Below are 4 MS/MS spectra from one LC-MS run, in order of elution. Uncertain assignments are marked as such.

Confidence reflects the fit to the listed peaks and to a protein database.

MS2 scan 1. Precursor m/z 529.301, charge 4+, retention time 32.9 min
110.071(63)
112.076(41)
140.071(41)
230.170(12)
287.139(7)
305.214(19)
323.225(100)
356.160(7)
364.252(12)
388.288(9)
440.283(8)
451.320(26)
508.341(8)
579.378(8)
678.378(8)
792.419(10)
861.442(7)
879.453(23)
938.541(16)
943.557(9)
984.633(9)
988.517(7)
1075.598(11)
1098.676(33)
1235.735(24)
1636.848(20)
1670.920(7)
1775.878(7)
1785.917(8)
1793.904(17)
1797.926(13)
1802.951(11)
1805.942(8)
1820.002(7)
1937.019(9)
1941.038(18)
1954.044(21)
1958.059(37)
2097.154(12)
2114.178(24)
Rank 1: unassigned

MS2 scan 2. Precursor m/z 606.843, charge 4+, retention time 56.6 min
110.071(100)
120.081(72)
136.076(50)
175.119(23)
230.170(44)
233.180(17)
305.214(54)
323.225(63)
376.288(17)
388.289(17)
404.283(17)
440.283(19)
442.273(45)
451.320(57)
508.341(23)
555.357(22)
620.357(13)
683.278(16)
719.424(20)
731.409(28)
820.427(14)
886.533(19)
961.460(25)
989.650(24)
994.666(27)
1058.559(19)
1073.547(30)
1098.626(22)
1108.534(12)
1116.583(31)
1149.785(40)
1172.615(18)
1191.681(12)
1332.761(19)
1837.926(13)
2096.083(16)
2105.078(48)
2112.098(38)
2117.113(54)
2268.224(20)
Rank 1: unassigned

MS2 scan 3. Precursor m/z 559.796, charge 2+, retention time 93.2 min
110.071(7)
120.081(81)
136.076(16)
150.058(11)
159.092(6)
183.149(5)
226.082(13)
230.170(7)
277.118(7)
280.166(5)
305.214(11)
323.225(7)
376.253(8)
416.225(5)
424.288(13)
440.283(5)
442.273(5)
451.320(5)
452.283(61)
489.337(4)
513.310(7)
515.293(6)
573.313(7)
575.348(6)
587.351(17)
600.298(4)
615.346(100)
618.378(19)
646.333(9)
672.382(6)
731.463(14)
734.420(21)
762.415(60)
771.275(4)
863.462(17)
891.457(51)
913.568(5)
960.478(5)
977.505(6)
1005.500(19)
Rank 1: unidentified

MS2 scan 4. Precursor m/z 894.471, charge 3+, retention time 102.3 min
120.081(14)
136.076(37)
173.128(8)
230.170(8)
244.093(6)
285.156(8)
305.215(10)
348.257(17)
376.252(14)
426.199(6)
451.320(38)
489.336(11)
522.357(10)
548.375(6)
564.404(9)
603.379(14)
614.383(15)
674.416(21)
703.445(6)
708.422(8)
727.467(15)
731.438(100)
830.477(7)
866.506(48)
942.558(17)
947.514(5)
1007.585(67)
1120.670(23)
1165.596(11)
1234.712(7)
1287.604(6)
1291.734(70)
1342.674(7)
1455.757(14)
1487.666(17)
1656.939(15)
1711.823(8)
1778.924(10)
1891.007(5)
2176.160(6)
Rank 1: unassigned

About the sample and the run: Taxon: Rattus norvegicus. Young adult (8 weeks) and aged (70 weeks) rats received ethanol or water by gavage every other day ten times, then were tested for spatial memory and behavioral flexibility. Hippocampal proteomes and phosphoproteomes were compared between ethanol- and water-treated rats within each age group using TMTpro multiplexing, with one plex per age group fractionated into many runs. Experimental condition: material: hippocampus; time: young adult (8 weeks old at start); tmt mix: ethanol gavage and water gavage rats; fraction: 22. Proteolysis: trypsin. The mass spectrometer was Q Exactive HF.